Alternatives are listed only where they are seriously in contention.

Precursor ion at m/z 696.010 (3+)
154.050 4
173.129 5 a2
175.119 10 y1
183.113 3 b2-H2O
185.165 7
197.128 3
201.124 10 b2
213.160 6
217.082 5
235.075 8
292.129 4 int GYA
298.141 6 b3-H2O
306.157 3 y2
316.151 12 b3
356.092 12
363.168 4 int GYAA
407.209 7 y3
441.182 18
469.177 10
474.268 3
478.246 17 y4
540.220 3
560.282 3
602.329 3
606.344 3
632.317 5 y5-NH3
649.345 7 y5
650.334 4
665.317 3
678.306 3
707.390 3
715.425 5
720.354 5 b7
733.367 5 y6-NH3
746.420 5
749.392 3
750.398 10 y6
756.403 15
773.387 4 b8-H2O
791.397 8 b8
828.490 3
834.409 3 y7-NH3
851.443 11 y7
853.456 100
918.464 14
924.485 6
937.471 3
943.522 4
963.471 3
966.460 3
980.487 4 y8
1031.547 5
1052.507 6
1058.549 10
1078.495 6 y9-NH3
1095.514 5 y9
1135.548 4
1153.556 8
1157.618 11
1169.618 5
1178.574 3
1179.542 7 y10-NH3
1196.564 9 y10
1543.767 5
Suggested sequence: LSDLGYAAVTDETTK(+43.01)ATMR
Estimated probability: 0.90
Other possibilities: n/a
Elemental formula: C87H144N24O33S | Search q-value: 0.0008 | Protein match: Threonine synthase (thrC, A0A7H8UA91) | Residues: 323-341 | Organism: Enterobacter cloacae | Measured neutral mass: 2085.008 Da

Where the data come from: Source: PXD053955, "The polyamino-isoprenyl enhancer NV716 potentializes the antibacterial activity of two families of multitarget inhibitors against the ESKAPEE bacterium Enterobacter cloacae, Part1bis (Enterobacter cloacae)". Sample from Enterobacter cloacae. The sample: strain: ATCC 23355; material: cell lysate; extract: streptavidin enrichment of click-labelled proteins. Peptides were produced with trypsin as the protease. Instrument | Q Exactive Plus. Charge deconvolution was applied to those fragments whose charge was readable.